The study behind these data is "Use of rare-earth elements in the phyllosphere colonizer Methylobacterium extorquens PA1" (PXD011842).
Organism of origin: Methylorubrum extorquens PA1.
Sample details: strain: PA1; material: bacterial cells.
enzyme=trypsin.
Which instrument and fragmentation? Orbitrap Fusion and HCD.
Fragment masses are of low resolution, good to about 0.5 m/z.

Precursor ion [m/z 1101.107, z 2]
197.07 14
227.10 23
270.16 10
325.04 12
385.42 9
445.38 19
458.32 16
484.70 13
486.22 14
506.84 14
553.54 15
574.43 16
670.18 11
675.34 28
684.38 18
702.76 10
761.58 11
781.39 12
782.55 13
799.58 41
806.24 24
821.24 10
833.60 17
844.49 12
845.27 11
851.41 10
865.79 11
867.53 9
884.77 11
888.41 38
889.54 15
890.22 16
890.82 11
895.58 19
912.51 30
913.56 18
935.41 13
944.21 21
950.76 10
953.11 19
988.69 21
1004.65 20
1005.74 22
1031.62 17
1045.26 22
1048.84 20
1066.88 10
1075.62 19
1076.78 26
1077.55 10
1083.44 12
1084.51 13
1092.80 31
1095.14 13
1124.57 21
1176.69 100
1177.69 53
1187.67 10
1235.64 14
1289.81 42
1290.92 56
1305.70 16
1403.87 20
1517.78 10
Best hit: ILAESGLDLITADTLTEAARK
Match confidence: 0.99
Other possibilities: n/a
Elemental formula: C95H165N25O34; Calculated monoisotopic mass: 2200.1951 Da; Bonds covered: 12 of 20; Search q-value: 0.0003; Organism: Methylorubrum extorquens; Measured neutral mass: 2200.199 Da; Order not shown by the fragments: A3-E4, G6-L7, D13-L15, A18-K21
Peak assignments:
197.07 14 none
227.10 23 b2
270.16 10 a3
325.04 12 none
385.42 9 none
445.38 19 y4
458.32 16 none
484.70 13 none
486.22 14 a5
506.84 14 none
553.54 15 b6-H2O
574.43 16 y5
670.18 11 none
675.34 28 y6
684.38 18 b7
702.76 10 none
761.58 11 none
781.39 12 b8-H2O
782.55 13 none
799.58 41 b8
806.24 24 none
821.24 10 none
833.60 17 none
844.49 12 y16²⁺
845.27 11 none
851.41 10 none
865.79 11 none
867.53 9 none
884.77 11 none
888.41 38 y17²⁺
889.54 15 none
890.22 16 none
890.82 11 none
895.58 19 none
912.51 30 b9
913.56 18 b9+i
935.41 13 none
944.21 21 none
950.76 10 none
953.11 19 none
988.69 21 none
1004.65 20 y9
1005.74 22 none
1031.62 17 none
1045.26 22 none
1048.84 20 none
1066.88 10 none
1075.62 19 y10
1076.78 26 none
1077.55 10 none
1083.44 12 none
1084.51 13 none
1092.80 31 none
1095.14 13 none
1124.57 21 none
1176.69 100 y11
1177.69 53 y11+i
1187.67 10 none
1235.64 14 none
1289.81 42 y12
1290.92 56 none
1305.70 16 none
1403.87 20 none
1517.78 10 y14